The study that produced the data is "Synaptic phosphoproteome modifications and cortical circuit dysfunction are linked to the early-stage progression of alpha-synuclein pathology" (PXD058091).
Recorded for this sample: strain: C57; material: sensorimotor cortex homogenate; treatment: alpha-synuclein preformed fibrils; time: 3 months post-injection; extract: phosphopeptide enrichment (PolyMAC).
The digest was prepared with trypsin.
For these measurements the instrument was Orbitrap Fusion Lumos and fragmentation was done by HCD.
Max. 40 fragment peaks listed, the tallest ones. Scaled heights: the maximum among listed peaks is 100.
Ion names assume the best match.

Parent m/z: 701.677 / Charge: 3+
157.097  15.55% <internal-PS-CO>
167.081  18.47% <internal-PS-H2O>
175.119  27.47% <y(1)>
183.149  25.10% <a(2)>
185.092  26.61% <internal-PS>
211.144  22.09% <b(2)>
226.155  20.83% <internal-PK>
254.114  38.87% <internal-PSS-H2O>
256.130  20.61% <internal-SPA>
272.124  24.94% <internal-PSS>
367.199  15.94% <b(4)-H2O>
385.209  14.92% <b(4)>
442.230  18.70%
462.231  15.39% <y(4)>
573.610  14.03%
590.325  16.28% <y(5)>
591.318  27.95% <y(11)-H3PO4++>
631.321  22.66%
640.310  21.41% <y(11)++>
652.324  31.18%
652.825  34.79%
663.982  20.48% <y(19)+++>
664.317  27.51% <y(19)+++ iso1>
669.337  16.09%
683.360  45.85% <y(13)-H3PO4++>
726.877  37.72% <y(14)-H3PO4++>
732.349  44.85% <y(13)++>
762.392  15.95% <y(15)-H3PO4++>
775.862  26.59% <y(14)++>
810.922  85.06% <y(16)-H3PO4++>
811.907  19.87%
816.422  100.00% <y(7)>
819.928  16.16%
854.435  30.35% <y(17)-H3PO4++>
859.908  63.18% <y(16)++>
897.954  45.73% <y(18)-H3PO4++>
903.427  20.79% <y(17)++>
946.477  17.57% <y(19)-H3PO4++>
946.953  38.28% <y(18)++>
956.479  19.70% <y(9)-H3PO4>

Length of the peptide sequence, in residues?
20 residues.

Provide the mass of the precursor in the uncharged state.
2102.009 Da, which is the difference m/z − 1.00728 multiplied by 3.

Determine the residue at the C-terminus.
The residue is arginine (R).

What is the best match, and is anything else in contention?
1) LPSSPASPSPKGT(ph)PEKASER [very strong, 99%]